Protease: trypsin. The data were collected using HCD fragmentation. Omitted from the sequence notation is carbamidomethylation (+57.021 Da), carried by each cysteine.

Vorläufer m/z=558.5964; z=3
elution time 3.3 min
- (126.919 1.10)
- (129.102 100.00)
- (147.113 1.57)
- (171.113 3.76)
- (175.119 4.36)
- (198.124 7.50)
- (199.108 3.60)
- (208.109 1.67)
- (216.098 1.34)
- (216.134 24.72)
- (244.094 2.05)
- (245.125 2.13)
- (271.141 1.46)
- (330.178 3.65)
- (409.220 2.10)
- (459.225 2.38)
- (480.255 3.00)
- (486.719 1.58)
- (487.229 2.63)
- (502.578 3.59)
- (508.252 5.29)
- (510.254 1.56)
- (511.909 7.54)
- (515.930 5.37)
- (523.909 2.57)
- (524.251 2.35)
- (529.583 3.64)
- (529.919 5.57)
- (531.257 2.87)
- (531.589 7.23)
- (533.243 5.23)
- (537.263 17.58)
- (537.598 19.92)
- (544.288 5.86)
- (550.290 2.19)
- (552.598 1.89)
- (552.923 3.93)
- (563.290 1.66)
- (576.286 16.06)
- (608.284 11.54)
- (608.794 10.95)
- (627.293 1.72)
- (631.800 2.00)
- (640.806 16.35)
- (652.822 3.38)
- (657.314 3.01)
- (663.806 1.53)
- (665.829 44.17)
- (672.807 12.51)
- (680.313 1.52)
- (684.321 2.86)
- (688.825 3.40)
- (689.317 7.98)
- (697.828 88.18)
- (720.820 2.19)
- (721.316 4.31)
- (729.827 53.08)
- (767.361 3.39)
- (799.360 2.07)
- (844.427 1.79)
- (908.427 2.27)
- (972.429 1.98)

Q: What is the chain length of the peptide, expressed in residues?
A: It contains 14 residues.

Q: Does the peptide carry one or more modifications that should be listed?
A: Yes, the peptide has oxidation on M9 and oxidation on M10.

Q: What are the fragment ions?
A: {"y1 +R": 175.119, "y3 +FS": 409.220, "y4 +A": 480.255, "y5 +M(+15.99)": 627.293, "y8 +PTM(+15.99)": 972.429, "y8++": 486.719, "y10++ +SR": 608.284, "y11++ +E": 672.807, "y12++ +N": 729.827, "y13+++ +K": 529.583, "b2 +SK": 216.134, "b3 +N": 330.178, "b4 +E": 459.225, "b9++": 524.251, "y2-NH3": 245.125, "y5-CH4SO": 563.290, "y8-CH4SO": 908.427, "y10-CH4SO++": 576.286, "y11-CH4SO++": 640.806, "y11-H2O++": 663.806, "y12-CH4SO++": 697.828, "y12-H2O++": 720.820, "y12-NH3++": 721.316, "b2-H2O": 198.124, "b2-NH3": 199.108, "precursor-CH4SO+++": 537.263, "precursor-H2O+++": 552.598, "precursor-NH3+++": 552.923, "internal NESR": 487.229, "y13+++ isotope": 529.919, "precursor-CH4SO+++ isotope": 537.598}

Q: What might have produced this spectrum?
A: SKNESRPTM(+15.99)M(+15.99)AFSR
How sure: confident